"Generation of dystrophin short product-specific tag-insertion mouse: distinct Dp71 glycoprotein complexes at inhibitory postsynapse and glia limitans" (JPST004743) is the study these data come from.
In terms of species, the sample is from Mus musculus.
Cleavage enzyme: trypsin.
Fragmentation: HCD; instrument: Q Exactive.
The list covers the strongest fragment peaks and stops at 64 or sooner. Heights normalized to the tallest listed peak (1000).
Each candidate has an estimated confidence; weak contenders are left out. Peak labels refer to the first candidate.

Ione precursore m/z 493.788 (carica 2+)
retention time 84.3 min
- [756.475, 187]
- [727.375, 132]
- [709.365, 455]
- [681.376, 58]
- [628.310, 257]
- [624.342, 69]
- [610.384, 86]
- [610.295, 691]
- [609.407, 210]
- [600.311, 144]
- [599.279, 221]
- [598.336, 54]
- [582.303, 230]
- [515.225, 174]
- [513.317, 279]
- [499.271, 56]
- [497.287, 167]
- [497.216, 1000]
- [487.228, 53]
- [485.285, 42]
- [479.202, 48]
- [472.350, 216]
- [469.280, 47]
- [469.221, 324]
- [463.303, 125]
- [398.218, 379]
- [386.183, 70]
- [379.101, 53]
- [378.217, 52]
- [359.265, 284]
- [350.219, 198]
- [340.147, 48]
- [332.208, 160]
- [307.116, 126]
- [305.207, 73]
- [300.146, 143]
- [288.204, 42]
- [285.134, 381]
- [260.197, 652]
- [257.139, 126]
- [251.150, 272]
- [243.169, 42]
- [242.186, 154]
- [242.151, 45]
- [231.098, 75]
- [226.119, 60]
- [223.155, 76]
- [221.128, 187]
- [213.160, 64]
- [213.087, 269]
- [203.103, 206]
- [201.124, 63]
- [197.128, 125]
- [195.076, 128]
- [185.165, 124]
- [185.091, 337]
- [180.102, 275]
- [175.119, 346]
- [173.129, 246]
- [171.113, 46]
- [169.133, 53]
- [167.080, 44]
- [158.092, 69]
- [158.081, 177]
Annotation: 185.165 int LV-CO | 203.103 a2 | 213.087 b2-H2O | 213.160 int LV | 223.155 int HL-CO | 231.098 b2 | 242.186 y2-H2O | 243.169 y2-NH3 | 251.150 int HL | 257.139 int FH-CO | 260.197 y2 | 285.134 int FH | 305.207 y5++ | 350.219 int HLV | 359.265 y3 | 386.183 int TFH | 398.218 int FHL | 463.303 int HLVL | 472.350 y4 | 487.228 a4 | 497.216 b4-H2O | 497.287 int FHLV | 515.225 b4 | 600.311 a5 | 609.407 y5 | 610.295 b5-H2O | 628.310 b5 | 709.365 b6-H2O | 727.375 b6 | 756.475 y6
Interpretation: ETFHLVLK
Confidence: 99%
Mods: none
Chemical formula: C47H75N11O12
Explained intensity: 63%
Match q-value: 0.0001
Protein match: AP-3 complex subunit sigma-2 (Ap3s2, Q8BSZ2)
Residues: 34-41
Taxon: Mus musculus
Precursor neutral mass: 985.561 Da
Stretches of unproven order: E1-T2, L7-K8